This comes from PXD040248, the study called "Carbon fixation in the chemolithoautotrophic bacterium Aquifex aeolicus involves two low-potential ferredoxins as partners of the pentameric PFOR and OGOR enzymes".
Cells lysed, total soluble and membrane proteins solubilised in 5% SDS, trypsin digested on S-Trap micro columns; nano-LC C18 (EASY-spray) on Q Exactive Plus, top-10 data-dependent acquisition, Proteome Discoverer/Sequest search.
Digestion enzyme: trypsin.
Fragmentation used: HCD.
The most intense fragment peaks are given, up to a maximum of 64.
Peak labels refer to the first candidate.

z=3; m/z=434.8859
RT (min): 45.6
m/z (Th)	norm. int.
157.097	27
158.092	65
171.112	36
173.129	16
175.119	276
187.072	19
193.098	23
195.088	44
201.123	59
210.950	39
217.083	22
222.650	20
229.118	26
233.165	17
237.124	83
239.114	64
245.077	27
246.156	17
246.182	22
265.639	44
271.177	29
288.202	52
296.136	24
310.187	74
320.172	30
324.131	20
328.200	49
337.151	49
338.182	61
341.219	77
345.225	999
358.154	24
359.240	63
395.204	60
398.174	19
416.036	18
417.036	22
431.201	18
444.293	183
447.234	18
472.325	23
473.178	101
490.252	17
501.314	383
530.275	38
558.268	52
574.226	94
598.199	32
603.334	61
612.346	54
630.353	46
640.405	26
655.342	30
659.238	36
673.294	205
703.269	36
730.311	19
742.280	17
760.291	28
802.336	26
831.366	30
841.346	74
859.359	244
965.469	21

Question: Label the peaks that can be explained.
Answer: 175.119 y1 +R | 288.202 y2 +L | 345.225 y3 +G | 444.293 y4 +V | 222.650 y4 2+ | 501.314 y5 +G | 630.353 y6 +E | 965.469 y9 +GYD | 201.123 b2 +VT | 338.182 b3 +H | 395.204 b4 +G | 558.268 b5 +Y | 673.294 b6 +D | 337.151 b6 2+ | 802.336 b7 +E | 859.359 b8 +G | 158.092 y1-NH3 | 271.177 y2-NH3 | 328.200 y3-NH3 | 612.346 y6-H2O | 320.172 b3-H2O | 841.346 b8-H2O | 173.129 a2 | 310.187 a3 | 530.275 a5 | 831.366 a8 | 157.097 int GV | 171.112 int GL | 187.072 int EG | 195.088 int HG | 217.083 int DE-CO | 239.114 int TH | 245.077 int DE | 296.136 int THG | 473.178 int HGYD

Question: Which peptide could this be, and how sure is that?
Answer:
1) VTHGYDEGVGLR | near certain

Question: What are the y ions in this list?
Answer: y1, y2, y3, y4, y5, y6 and y9.